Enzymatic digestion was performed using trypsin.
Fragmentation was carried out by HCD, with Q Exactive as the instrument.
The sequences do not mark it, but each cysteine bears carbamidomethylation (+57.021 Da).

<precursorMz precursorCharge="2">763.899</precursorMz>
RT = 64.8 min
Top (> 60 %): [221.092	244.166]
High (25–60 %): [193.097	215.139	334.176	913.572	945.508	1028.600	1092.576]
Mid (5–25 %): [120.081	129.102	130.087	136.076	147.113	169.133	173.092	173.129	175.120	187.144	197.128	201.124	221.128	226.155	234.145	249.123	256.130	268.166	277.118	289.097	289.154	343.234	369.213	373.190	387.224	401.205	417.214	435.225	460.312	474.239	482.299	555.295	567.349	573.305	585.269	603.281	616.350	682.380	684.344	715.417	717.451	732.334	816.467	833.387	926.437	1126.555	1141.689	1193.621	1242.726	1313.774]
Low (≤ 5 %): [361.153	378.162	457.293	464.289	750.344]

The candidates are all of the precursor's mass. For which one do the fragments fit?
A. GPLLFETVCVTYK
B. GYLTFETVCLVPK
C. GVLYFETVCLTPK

B (GYLTFETVCLVPK). A count of matched b and y ions gives 2 for A, 12 for B and 3 for C.

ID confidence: confident, 99%
Fragment matches: 120.081 imm F, 129.102 y(1)-H2O, 130.087 y(1)-NH3, 136.076 imm Y, 147.113 y(1), 169.133 internal VP-CO, 173.129 internal TV-CO, 193.097 a(2), 197.128 internal VP, 201.124 internal TV, 221.092 b(2), 221.128 internal TF-CO, 226.155 y(2)-H2O, 244.166 y(2), 249.123 internal TF, 277.118 internal FE, 334.176 b(3), 343.234 y(3), 361.153 internal TVC, 373.190 internal VCL, 417.214 b(4)-H2O, 435.225 b(4), 474.239 internal TVCL, 616.350 y(5), 715.417 y(6), 816.467 y(7), 945.508 y(8), 1092.576 y(9), 1193.621 y(10)
Probable co-eluting peptide: LTATIDPVSGIIISK/2 at m/z 764.45, with 215.139 b(2), 234.145 y(2), 387.224 b(4), 460.312 y(4), 717.451 y(7), 913.572 y(9), 1028.600 y(10), 1141.689 y(11), 1242.726 y(12), 1313.774 y(13)